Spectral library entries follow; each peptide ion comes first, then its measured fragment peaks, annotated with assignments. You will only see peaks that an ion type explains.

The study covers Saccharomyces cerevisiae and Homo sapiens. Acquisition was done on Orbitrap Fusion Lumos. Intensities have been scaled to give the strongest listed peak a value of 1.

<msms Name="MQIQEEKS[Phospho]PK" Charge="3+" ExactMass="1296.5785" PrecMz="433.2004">
<mzs>129.102 130.086 147.113 226.155 243.080 244.165 260.107 313.187 411.163 414.215 441.283 454.200 454.693 463.208 470.759 519.748 539.259 574.772 575.263 650.297 699.366 779.329 797.342 827.423 908.373</mzs>
<intensities>0.51 0.15 0.27 0.25 0.19 1.00 0.31 0.55 0.13 0.10 0.11 0.09 0.31 0.11 0.24 0.21 0.15 0.15 0.49 0.10 0.45 0.13 0.27 0.21 0.16</intensities>
<label>"y1-H2O+" "y1-NH3+" "y1+" "y2-H2O+" "b2-NH3+" "y2+" "b2+" "y3-H3PO4+" "y3+" "y7-H3PO4++" "y4-H3PO4+" "y7-H2O++" "y7-NH3++" "y7++" "y8-H3PO4++" "y8++" "y4+" "y9-H2O++" "y9-NH3++" "y5-H2O+" "y6-H3PO4+" "y6-H2O+" "y6+" "y7-H3PO4+" "y7-NH3+"</label>
</msms>
Probability: 99%

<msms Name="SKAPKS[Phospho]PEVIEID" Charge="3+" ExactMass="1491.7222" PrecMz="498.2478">
<mzs>134.045 199.108 215.140 216.134 226.155 227.102 243.133 247.129 269.161 287.172 444.200 453.212 453.756 502.744 510.298 512.318 559.288 574.822 575.321 623.810 905.415 906.507 1004.488 1148.633 1246.606</mzs>
<intensities>1.00 0.06 0.10 0.36 0.10 0.08 0.15 0.21 0.12 0.15 0.07 0.07 0.12 0.23 0.13 0.09 0.08 0.17 0.19 0.15 0.11 0.08 0.17 0.09 0.17</intensities>
<label>"y1+" "b2-NH3+" "int IE-CO" "b2+" "int PK" "int PE" "int IE" "y2+" "b3-H2O+" "b3+" "b8-H2O++" "b8++" "b9-H3PO4++" "b9++" "b10-H3PO4++" "b5+" "b10++" "b11-H3PO4++" "b11-H3PO4++ isotope" "b11++" "b8+" "b9-H3PO4+" "b9+" "b11-H3PO4+" "b11+"</label>
</msms>
Probability: 99%